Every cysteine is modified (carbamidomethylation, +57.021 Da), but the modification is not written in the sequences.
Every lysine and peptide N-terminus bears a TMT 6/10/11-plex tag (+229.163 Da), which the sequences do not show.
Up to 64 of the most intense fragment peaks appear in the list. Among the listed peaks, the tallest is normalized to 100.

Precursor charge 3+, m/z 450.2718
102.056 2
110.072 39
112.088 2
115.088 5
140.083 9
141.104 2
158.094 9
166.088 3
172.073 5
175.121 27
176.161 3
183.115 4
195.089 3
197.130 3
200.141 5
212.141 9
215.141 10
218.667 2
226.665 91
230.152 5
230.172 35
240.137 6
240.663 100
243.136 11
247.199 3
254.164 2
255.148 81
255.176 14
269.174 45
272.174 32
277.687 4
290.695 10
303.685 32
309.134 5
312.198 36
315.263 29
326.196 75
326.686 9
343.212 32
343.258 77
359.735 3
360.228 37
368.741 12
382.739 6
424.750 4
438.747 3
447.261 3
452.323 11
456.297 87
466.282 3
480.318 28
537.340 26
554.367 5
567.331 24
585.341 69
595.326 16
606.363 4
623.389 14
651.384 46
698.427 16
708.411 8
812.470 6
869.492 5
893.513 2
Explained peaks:
y1 +R	175.121
y2 +P	272.174
y3 +A	343.212
y4 +L	456.297
y5 +E	585.341
y6 +I	698.427
y7 +N	812.470
y8 +G	869.492
b1 +L	343.258
b2 +H	480.318
b2++	240.663
b3 +G	537.340
b3++	269.174
b4 +N	651.384
b4++	326.196
b5++ +I	382.739
b6 +E	893.513
b6++	447.261
y1-NH3	158.094
y2-H2O	254.164
y2-NH3	255.148
y5-H2O	567.331
b6-NH3++	438.747
a1	315.263
a2	452.323
a4	623.389
int GN	172.073
int HG	195.089
int IE-CO	215.141
int IE	243.136
int HGN	309.134
immonium E	102.056
immonium H	110.072
immonium R-NH3	112.088
whole tag	230.172
Possible peptides:
1) LHGNIELAPR, probability 99%
Mods: only the fixed ones; Formula: C57[13C]4H102N17[15N]O16; Mass error: +8.1 ppm; Intensity explained: 74%; Cleavages seen: 9 of 9; Taxon: Desulfitobacterium hafniense; Precursor neutral mass: 1347.794 Da; Residues the ladder does not order: none

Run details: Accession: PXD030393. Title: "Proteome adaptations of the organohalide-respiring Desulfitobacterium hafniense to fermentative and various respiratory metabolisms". Sample species: Desulfitobacterium hafniense DCB-2. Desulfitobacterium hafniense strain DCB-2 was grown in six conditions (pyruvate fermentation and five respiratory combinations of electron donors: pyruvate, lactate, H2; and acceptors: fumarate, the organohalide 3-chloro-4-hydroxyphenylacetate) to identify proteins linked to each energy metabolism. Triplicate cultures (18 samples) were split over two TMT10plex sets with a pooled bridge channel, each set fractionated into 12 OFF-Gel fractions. Sample conditions: strain: DCB-2; material: cells; extract: OFF-Gel peptide fraction; fraction: 09. Peptides were generated by digestion with trypsin. Spectra were acquired by HCD fragmentation; the instrument was Orbitrap Fusion Lumos.